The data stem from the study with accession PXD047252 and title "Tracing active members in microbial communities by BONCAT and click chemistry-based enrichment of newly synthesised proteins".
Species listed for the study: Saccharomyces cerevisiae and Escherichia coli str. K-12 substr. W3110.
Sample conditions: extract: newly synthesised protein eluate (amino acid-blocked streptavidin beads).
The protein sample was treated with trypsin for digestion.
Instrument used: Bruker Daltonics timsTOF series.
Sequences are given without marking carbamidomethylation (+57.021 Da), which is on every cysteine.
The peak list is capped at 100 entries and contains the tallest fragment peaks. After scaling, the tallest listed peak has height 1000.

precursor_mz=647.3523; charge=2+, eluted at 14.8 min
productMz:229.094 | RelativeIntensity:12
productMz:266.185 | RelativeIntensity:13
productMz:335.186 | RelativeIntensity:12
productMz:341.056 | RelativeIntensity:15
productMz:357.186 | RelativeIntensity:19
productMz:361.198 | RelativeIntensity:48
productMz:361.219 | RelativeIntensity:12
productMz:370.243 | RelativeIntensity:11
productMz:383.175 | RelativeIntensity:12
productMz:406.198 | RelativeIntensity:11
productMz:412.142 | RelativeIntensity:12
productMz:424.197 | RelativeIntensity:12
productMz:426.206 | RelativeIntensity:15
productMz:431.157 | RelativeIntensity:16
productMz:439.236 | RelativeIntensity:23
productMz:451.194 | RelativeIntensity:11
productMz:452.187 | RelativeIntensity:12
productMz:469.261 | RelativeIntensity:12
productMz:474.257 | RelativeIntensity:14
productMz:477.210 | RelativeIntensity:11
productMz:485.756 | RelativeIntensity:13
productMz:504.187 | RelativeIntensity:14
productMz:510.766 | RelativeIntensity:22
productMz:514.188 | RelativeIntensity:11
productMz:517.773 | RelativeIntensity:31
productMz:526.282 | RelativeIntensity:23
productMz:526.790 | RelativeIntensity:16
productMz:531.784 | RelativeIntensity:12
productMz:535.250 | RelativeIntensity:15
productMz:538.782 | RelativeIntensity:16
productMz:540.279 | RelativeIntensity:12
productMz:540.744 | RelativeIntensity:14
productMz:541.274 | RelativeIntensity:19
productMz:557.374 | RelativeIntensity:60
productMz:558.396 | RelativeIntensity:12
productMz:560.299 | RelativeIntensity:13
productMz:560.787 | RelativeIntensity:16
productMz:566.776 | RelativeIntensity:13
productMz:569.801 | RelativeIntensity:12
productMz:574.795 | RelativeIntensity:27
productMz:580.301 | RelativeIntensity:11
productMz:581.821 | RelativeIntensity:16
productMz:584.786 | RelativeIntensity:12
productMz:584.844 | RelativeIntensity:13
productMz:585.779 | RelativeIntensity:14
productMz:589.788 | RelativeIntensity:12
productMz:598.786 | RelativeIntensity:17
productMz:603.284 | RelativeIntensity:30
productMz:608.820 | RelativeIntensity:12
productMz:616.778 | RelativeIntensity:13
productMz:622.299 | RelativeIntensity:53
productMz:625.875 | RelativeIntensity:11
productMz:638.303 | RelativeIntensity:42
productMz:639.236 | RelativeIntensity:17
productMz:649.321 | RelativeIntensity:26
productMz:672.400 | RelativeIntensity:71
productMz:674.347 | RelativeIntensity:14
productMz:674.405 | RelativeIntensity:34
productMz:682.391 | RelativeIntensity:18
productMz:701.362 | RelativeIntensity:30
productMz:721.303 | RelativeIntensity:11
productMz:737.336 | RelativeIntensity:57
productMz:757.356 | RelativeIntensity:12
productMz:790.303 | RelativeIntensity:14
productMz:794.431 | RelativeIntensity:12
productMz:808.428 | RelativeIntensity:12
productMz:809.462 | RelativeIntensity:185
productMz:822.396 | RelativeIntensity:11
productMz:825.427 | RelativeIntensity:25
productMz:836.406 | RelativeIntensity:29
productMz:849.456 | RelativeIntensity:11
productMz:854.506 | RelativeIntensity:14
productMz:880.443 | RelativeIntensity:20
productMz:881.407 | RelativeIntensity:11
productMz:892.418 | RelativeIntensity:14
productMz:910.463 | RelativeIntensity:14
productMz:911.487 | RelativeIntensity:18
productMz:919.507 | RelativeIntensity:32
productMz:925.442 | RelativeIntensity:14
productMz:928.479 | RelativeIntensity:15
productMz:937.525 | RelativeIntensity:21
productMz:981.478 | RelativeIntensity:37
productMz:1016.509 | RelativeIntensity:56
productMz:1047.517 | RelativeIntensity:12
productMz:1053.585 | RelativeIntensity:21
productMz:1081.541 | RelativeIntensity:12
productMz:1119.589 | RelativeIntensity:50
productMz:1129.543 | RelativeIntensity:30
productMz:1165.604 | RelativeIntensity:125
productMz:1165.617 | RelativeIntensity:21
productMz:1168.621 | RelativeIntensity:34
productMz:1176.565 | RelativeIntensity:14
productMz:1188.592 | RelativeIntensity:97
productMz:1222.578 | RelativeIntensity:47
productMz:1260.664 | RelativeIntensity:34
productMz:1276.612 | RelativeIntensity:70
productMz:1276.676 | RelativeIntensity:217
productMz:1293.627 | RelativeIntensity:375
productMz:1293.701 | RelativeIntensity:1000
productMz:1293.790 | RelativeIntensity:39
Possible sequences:
#1 KNNQHDVAIVR: confident
Modified residues: none; Precursor error: -3.8 ppm; Cleavages seen: 9 of 10; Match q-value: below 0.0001; From protein: 2-oxoglutarate dehydrogenase E1 component (sucA, P0AFG5); Position in protein: 834-844
Identified fragments:
1293.701	p
809.462	y7
1165.604	y10
672.400	y6
557.374	y5
737.336	b6
622.299	b5
1119.589	b10
919.507	y8-H2O
517.773	y9-NH3^2
836.406	b7
574.795	y10-NH3^2
526.282	y9^2
510.766	b9^2
937.525	y8
357.186	b3
560.299	b10^2
469.261	y8^2
370.243	y3-NH3